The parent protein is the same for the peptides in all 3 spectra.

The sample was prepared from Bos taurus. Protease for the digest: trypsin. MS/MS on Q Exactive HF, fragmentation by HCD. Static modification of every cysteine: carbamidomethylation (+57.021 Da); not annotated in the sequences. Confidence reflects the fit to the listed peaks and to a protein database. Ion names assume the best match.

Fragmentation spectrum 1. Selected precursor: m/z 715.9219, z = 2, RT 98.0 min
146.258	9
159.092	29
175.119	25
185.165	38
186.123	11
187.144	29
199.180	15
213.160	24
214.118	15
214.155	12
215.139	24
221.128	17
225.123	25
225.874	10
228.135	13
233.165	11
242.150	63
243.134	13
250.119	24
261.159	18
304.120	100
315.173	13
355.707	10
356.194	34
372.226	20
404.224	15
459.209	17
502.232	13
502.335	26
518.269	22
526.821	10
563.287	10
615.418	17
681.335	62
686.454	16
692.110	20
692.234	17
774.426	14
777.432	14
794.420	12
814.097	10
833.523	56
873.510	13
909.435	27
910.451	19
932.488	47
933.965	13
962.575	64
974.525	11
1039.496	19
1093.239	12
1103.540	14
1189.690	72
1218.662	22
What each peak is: 175.119 [y1+]; 502.335 [y4+]; 615.418 [y5+]; 686.454 [y6+]; 833.523 [y7+]; 962.575 [y8+]; 1189.690 [y10+]; 242.150 [b2+]; 356.194 [b3+]; 225.123 [b2-NH3+]; 214.155 [a2+]
Shortlist:
* LQNLEFALTLLR - 99%
Likely co-fragmented peptide: NVVHQLTVTLEDLYNGATR [z=3] - 214.118 [b2+]; 404.224 [y4+]; 518.269 [y5+]; 681.335 [y6+]; 794.420 [y7+]

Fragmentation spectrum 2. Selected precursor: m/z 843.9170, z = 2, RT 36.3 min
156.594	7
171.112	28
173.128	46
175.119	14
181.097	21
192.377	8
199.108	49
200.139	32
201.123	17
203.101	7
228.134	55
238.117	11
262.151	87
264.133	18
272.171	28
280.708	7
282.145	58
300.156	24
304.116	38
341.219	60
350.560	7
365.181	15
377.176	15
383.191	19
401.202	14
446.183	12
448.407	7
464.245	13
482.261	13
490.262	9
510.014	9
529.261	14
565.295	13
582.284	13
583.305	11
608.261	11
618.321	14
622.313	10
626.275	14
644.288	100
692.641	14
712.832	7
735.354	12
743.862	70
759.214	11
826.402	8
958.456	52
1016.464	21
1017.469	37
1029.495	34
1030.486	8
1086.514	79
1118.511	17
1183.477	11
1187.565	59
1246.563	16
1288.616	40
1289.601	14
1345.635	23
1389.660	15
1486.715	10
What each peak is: 175.119 [y1+]; 262.151 [y2+]; 377.176 [y3+]; 490.262 [y4+]; 618.321 [y5+]; 958.456 [y9+]; 1029.495 [y10+]; 1086.514 [y11+]; 1187.565 [y12+]; 1288.616 [y13+]; 1389.660 [y14+]; 1486.715 [y15+]; 743.862 [y15++]; 201.123 [b2+]; 482.261 [b5-H2O+]; 583.305 [b6-H2O+]; 826.402 [b9-H2O+]; 173.128 [a2+]; 171.112 [internal PT-CO]; 181.097 [internal PT-H2O]; 199.108 [internal PT]; 203.101 [internal TT]; 282.145 [internal PTT-H2O]; 300.156 [internal PTT]; 401.202 [internal PTTT]; 529.261 [internal PTTTGA]; 582.284 [internal PGAQLD]
Shortlist:
* SLPTTTGADPGAQLDSR - 99%

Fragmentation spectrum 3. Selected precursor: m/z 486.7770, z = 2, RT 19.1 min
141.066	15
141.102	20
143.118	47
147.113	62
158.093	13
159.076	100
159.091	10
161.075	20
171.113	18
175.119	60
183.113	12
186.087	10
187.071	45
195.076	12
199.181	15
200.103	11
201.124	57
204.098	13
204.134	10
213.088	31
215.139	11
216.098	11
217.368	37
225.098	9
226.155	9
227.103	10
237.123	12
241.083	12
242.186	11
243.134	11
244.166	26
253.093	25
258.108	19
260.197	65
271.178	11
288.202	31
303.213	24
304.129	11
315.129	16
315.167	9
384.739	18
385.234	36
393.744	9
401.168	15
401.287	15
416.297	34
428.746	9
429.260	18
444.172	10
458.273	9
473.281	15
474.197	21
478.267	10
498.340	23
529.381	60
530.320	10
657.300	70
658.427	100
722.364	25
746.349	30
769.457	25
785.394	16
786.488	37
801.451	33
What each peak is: 147.113 [y1+]; 303.213 [y2+]; 416.297 [y3+]; 529.381 [y4+]; 658.427 [y5+]; 786.488 [y6+]; 393.744 [y6++]; 429.260 [y7++]; 187.071 [b2+]; 315.129 [b3+]; 444.172 [b4+]; 769.457 [y6-NH3+]; 384.739 [y6-H2O++]; 385.234 [y6-NH3++]; 159.076 [a2+]; 478.267 [parent-NH3++]
Shortlist:
* DAQELLRK - 99%

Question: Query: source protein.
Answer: Periplakin (PPL, F1N2K8).